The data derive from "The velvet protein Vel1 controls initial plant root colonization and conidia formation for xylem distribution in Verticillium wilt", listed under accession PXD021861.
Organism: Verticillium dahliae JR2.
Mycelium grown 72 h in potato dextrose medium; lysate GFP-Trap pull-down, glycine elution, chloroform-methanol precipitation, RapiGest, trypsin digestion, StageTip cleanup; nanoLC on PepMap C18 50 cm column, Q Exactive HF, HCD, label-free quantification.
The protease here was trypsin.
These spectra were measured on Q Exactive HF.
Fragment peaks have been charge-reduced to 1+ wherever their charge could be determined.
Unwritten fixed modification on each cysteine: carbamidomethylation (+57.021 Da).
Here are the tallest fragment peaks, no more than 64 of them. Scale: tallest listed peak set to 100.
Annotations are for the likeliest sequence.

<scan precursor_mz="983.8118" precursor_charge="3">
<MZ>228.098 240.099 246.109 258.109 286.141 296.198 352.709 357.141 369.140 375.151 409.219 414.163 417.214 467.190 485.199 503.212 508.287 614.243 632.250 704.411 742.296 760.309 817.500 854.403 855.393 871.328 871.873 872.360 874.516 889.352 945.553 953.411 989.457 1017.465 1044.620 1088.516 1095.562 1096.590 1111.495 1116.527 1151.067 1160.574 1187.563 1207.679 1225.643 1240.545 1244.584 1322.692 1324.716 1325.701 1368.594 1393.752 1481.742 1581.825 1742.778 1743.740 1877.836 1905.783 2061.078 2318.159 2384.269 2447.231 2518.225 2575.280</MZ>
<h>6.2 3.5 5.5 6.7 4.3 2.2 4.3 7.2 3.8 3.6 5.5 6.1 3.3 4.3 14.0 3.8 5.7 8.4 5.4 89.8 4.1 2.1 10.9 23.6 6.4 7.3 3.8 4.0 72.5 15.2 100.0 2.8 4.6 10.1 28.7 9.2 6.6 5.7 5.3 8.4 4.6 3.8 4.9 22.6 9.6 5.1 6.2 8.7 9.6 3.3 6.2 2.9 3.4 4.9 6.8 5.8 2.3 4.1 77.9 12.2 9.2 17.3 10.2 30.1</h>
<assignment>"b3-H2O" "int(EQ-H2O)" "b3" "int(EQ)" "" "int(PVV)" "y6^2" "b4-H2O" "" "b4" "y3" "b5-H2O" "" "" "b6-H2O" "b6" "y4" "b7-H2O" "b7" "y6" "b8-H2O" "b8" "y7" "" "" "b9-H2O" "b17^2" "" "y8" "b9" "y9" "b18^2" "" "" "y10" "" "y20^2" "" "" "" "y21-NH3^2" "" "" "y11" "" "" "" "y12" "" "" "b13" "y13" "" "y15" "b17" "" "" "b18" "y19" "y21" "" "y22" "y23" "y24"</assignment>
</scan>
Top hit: SGTEGAEQEPPRETSADYVAGLPVVSFR
Conf.: 0.99
Chemical formula: C127H197N35O46 | Calculated monoisotopic mass: 2948.4152 Da | Precursor error: -0.6 ppm | Share of listed intensity explained: 80% | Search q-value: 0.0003